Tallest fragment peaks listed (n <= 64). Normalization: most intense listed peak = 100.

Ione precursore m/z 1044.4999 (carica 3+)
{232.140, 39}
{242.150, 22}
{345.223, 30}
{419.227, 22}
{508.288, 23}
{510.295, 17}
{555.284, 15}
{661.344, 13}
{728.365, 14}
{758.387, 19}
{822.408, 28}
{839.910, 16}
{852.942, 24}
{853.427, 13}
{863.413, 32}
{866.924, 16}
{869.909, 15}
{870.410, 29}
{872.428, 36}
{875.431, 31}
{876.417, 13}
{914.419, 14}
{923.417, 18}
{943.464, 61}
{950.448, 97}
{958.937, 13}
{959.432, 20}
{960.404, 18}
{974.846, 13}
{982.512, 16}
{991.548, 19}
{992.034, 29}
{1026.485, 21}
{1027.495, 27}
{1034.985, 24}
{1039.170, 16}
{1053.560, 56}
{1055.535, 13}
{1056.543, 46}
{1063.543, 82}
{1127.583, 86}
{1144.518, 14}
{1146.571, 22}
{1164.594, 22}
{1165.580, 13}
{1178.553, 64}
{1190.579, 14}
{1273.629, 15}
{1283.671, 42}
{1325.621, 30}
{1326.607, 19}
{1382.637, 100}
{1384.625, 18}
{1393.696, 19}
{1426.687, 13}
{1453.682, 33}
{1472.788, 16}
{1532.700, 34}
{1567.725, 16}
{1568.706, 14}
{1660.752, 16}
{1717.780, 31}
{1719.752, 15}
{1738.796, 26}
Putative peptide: LQQDHTVQLTTQGNNAGFDLSSDELSGQK (prob. 99%)
Modified residues: none
Monoisotopic mass: 3130.4803 Da
Error: -0.8 ppm
Intensity explained: 44%
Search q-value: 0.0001
Observed mass: 3130.478 Da
Assigned peaks: 242.15 -> b2 | 419.23 -> y4 | 661.34 -> y6 | 822.41 -> b7 | 839.91 -> b15²⁺ | 863.41 -> y8 | 866.92 -> b16-NH3²⁺ | 869.91 -> y17²⁺ | 870.41 -> y17²⁺ 13C | 875.43 -> b16²⁺ | 950.45 -> y9 | 1026.49 -> b19-NH3²⁺ | 1034.99 -> b19²⁺ | 1063.54 -> b9 | 1146.57 -> b10-H2O | 1164.59 -> b10 | 1178.55 -> y11 | 1325.62 -> y12 | 1382.64 -> y13 | 1393.70 -> b12 | 1453.68 -> y14 | 1567.73 -> y15 | 1738.80 -> y17

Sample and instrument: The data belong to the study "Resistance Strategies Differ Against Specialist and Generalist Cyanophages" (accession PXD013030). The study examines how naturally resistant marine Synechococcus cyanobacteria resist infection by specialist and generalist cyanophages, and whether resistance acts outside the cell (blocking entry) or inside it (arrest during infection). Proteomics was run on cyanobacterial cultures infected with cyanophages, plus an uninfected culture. Sample conditions: organism: Synechococcus; treatment: uninfected. Proteins were proteolysed with trypsin. Spectra were recorded on Q Exactive using HCD fragmentation.